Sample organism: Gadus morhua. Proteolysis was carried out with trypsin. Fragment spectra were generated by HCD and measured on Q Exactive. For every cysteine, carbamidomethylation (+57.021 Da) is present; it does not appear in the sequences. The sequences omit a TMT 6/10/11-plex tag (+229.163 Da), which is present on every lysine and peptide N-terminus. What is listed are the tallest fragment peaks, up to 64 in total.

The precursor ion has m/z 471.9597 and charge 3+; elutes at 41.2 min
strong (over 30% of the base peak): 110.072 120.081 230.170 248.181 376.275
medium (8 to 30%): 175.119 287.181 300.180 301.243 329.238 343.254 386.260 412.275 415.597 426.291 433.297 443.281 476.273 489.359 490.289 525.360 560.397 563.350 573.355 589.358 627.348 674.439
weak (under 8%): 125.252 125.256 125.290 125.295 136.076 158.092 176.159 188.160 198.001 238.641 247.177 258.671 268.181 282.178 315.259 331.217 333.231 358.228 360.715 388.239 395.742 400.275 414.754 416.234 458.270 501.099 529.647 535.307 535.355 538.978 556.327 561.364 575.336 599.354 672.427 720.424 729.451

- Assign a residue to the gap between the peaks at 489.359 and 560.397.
  The gap equals 71.038 and corresponds to alanine (A), which has a residue mass of 71.037.

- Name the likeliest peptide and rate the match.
  - LM(+15.99)HLNALK, probability 99%

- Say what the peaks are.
  110.072: immonium H, 230.170: whole tag, 315.259: a1+, 343.254: b1+, 376.275: y1+, 426.291: b2-CH4SO+, 489.359: y2+, 490.289: b2+, 560.397: y3+, 563.350: b3-CH4SO+, 599.354: a3+, 627.348: b3+, 674.439: y4+

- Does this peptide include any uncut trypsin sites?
  No.

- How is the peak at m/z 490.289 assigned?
  The signal at m/z 490.289 corresponds to b2+, namely the first 2 residues (LM), charge 1+.

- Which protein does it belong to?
  Gamma-interferon-inducible lysosomal thiol reductase (ifi30a, A0A8C4ZAQ7), residues 197 to 204.

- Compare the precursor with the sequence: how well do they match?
  The calculated m/z comes out at 471.9599, for an error of -0.5 ppm.